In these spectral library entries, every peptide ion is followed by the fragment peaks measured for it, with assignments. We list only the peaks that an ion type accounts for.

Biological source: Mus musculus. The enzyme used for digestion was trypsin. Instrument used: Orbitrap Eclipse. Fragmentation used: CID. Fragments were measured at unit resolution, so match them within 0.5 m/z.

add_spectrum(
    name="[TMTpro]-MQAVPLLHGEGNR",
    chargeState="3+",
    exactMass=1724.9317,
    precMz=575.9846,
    peakList={496.92: (100, "y9++"), 734.42: (84, "b4"), 992.50: (68, "y9"), 635.48: (57, "b3"), 669.44: (54, "y6"), 532.44: (39, "y5"), 564.32: (19, "b2"), 782.44: (18, "y7"), 719.72: (18, "b11++"), 1057.69: (16, "b7"), 335.20: (16, "y6++"), 993.48: (13, "y9 iso1"), 597.85: (12, "b8++"), 416.36: (11, "b5++"), 367.69: (10, "b4++"), 944.60: (9, "b6"), 318.20: (9, "b3++"), 391.81: (8, "y7++"), 691.02: (7, "b10++"), 475.35: (7, "y4"), 346.19: (5, "y3"), 895.54: (5, "y8"), 783.33: (5, "y7 iso1"), 436.35: (4, "b1"), 472.84: (4, "b6++")}
)
Est. probability: 0.99